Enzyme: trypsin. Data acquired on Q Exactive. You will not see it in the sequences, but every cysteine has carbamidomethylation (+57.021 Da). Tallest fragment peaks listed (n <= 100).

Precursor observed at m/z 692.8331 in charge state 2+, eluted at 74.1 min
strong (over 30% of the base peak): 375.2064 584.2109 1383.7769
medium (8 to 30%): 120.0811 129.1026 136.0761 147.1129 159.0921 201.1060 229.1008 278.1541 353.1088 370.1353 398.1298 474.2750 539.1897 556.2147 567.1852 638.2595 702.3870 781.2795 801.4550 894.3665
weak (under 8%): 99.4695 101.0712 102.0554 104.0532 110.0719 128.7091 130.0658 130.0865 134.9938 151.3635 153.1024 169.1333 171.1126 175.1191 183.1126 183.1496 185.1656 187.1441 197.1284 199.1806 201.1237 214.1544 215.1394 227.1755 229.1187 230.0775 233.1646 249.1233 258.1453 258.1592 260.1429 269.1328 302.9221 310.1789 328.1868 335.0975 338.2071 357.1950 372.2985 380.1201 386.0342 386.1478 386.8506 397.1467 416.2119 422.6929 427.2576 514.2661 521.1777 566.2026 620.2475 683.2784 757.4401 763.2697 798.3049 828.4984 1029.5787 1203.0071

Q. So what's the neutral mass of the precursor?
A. The neutral mass is 1383.652 Da, from (m/z − 1.00728) × 2.

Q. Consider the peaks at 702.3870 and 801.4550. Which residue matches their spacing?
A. A residue mass of 99.0684, that of valine (V), matches the observed gap of 99.0680.

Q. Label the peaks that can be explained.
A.
* 101.0712 = imm Q
* 104.0532 = imm M
* 129.1026 = y1-H2O
* 130.0865 = y1-NH3
* 147.1129 = y1
* 159.0921 = imm W
* 169.1333 = int. VP-CO
* 197.1284 = int. VP
* 201.1060 = int. PM-CO
* 201.1237 = int. DI-CO
* 229.1008 = int. PM
* 229.1187 = int. DI
* 230.0775 = int. DN
* 260.1429 = y2-H2O
* 278.1541 = y2
* 328.1868 = int. VDI
* 357.1950 = y3-H2O
* 370.1353 = a4
* 375.2064 = y3
* 380.1201 = b4-H2O
* 398.1298 = b4
* 427.2576 = int. VDIV
* 474.2750 = y4
* 514.2661 = int. WVDI
* 556.2147 = a5
* 566.2026 = b5-H2O
* 567.1852 = b5-NH3
* 584.2109 = b5
* 683.2784 = b6
* 702.3870 = y6
* 781.2795 = b7-NH3
* 798.3049 = b7
* 801.4550 = y7
* 894.3665 = b8-NH3

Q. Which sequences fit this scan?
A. [Gln->pyro-Glu]-QGDNWVDIVPMK 0.99

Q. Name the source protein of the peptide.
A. Flagellar filament outer layer protein FlaA (FUT82_03550, A0A0B7GV46, Treponema phagedenis), residues 93 to 104.

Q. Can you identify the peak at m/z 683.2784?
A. Peak at m/z 683.2784, assigned b6: the first 6 residues (QGDNWV), charge 1+.

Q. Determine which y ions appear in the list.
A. y1, y2, y3, y4, y6 and y7.